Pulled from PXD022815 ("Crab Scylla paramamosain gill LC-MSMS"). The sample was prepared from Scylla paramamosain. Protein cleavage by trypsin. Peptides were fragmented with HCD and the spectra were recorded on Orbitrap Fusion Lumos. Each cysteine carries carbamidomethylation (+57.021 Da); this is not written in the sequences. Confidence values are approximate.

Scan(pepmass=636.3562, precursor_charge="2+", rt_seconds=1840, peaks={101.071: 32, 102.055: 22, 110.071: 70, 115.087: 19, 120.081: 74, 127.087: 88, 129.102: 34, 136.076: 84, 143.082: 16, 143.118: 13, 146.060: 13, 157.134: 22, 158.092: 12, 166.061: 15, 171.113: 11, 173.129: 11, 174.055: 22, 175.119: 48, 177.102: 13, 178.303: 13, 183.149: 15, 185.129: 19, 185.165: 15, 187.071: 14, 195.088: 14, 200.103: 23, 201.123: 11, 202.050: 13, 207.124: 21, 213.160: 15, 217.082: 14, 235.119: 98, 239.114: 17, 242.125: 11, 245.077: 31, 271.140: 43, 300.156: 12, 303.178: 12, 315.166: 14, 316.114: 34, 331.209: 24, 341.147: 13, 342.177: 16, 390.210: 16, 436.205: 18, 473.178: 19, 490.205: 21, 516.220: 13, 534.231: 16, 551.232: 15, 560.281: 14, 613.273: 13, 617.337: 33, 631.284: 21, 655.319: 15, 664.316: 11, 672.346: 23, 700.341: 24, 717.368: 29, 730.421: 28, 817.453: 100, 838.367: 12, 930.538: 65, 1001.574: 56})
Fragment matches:
- 175.12: y1 +R
- 303.18: y3 +GA
- 390.21: y4 +S
- 617.34: y6 +NI
- 730.42: y7 +I
- 817.45: y8 +S
- 930.54: y9 +L
- 1001.57: y10 +A
- 143.08: b2 +AA
- 271.14: b3 +Q
- 342.18: b4 +A
- 158.09: y1-NH3
- 115.09: a2
- 315.17: SIN internal
- 101.07: immonium Q
Shortlist:
1. AAQALSINISGAR	99%
Elemental formula: C53H94N18O18
Theoretical neutral mass: 1270.6993 Da
Observed mass: 1270.698 Da
Stretches of unproven order: N8-I9, G11-A12